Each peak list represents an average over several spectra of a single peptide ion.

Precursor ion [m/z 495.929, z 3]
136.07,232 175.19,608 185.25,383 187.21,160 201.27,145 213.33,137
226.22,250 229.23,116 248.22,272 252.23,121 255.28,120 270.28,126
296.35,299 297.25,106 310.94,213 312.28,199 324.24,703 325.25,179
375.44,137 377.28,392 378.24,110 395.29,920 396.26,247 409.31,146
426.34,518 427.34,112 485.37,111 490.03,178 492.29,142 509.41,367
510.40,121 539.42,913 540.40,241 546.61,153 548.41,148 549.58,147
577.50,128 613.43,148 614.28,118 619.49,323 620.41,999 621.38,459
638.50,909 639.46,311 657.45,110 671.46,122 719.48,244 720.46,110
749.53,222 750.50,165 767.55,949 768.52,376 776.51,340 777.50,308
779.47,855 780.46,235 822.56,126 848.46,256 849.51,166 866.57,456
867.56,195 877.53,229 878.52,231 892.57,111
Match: HWAPQVEVLNHR
Est. probability: 0.99
Next best: none in contention
Modified residues: none; Formula: C67H100N22O17; Monoisotopic mass: 1484.7637 Da; Matched intensity: 61%; Bonds covered: 10 of 11; Stretches of unproven order: H1-W2
Assigned peaks:
136.07,232(unassigned) 175.19,608(y1) 185.25,383(unassigned) 187.21,160(unassigned) 201.27,145(unassigned) 213.33,137(unassigned)
226.22,250(unassigned) 229.23,116(unassigned) 248.22,272(unassigned) 252.23,121(unassigned) 255.28,120(unassigned) 270.28,126(y4^2)
296.35,299(a2) 297.25,106(unassigned) 310.94,213(b5^2) 312.28,199(y2) 324.24,703(b2) 325.25,179(unassigned)
375.44,137(unassigned) 377.28,392(b3-H2O) 378.24,110(b3-H2O iso1) 395.29,920(b3) 396.26,247(b3 iso1) 409.31,146(y3-NH3)
426.34,518(y3) 427.34,112(y3 iso1) 485.37,111(unassigned) 490.03,178(unassigned) 492.29,142(b4) 509.41,367(unassigned)
510.40,121(unassigned) 539.42,913(y4) 540.40,241(y4 iso1) 546.61,153(y9^2) 548.41,148(unassigned) 549.58,147(unassigned)
577.50,128(unassigned) 613.43,148(unassigned) 614.28,118(unassigned) 619.49,323(unassigned) 620.41,999(b5) 621.38,459(b5 iso1)
638.50,909(y5) 639.46,311(y5 iso1) 657.45,110(unassigned) 671.46,122(unassigned) 719.48,244(b6) 720.46,110(b6 iso1)
749.53,222(unassigned) 750.50,165(unassigned) 767.55,949(y6) 768.52,376(y6 iso1) 776.51,340(unassigned) 777.50,308(unassigned)
779.47,855(unassigned) 780.46,235(unassigned) 822.56,126(unassigned) 848.46,256(b7) 849.51,166(b7 iso1) 866.57,456(y7)
867.56,195(y7 iso1) 877.53,229(unassigned) 878.52,231(unassigned) 892.57,111(unassigned)

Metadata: Material from Zea mays was analysed. Fragmentation method: HCD. Fragment masses are of low resolution, good to about 0.5 m/z.